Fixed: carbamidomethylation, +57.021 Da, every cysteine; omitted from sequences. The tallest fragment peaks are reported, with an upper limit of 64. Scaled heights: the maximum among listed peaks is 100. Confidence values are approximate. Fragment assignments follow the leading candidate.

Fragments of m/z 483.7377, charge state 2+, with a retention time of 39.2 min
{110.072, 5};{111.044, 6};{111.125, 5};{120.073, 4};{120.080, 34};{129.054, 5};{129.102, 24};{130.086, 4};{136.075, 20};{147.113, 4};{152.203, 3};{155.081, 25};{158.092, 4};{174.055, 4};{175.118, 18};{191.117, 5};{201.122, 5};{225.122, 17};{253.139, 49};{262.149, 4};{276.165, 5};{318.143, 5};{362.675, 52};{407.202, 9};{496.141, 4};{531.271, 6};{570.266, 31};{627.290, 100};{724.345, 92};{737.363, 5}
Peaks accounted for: y1 175.118; y2 276.165; y3 407.202; y4 570.266; y5 627.290; y6 724.345; y6++ 362.675; y1-NH3 158.092; b2-H2O 225.122; int. PG 155.081; int. PGY 318.143; immonium Y 136.075
Proposed sequence: (+42.01)-SLPGYMTR (99%)
Protein match: Isocitrate dehydrogenase [NAD] subunit beta, mitochondrial (IDH3B, O43837) | Species: Homo sapiens | Order taken from the database: S1-L2

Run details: This sample is of Homo sapiens origin. Enzyme used for proteolysis: trypsin. Fragmentation by HCD.